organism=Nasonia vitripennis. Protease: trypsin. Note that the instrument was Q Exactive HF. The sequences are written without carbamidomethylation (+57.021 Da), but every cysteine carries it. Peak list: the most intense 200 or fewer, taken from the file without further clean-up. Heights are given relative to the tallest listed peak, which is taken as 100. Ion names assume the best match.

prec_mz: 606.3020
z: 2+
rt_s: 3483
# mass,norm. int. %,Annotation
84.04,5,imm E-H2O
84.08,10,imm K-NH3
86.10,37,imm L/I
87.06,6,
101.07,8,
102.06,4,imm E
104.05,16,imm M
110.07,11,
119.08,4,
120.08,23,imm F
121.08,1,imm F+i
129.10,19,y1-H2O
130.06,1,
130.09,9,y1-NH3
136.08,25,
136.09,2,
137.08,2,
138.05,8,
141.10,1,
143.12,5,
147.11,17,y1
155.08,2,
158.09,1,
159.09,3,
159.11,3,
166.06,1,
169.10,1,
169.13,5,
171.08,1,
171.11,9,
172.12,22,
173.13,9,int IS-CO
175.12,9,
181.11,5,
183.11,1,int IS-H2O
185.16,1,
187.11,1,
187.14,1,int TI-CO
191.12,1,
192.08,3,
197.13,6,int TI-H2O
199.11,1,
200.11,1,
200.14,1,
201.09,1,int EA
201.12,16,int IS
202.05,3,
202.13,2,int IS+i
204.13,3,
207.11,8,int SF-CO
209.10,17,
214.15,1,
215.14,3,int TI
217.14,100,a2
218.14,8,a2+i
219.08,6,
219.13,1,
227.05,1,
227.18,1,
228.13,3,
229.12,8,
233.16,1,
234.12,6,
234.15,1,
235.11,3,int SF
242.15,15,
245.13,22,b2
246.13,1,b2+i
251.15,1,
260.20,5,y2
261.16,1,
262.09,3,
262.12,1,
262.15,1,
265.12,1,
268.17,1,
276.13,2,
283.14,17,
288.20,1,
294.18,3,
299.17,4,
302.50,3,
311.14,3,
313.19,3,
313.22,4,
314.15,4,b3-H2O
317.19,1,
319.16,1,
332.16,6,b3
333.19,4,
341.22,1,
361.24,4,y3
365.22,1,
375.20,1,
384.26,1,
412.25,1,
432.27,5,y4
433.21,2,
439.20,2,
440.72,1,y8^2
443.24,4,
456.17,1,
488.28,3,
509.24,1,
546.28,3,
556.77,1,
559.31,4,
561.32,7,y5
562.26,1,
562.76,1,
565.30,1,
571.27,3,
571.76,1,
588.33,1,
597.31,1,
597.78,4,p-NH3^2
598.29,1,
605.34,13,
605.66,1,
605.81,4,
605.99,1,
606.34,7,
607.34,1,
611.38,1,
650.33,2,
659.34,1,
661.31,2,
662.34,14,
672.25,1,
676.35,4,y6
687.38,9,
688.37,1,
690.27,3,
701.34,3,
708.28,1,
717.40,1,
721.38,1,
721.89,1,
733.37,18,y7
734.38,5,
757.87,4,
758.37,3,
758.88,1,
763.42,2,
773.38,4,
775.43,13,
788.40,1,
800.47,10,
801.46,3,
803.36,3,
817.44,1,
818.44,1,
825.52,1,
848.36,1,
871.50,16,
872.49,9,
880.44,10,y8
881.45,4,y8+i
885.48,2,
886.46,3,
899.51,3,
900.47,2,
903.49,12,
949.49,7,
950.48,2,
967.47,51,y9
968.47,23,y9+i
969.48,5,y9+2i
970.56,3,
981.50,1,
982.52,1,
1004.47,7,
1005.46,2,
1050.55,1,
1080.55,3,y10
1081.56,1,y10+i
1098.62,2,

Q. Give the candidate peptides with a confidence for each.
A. MISFGDEATIK (almost certain)
Likely also present: LGAVAIQAAIER/2 at m/z 606.36, with b2 171.11, y1 175.12, b3 242.15, b4 341.22, b5 412.25, y4 488.28, y6 687.38, y7 800.47, y8 871.50, y11 1098.62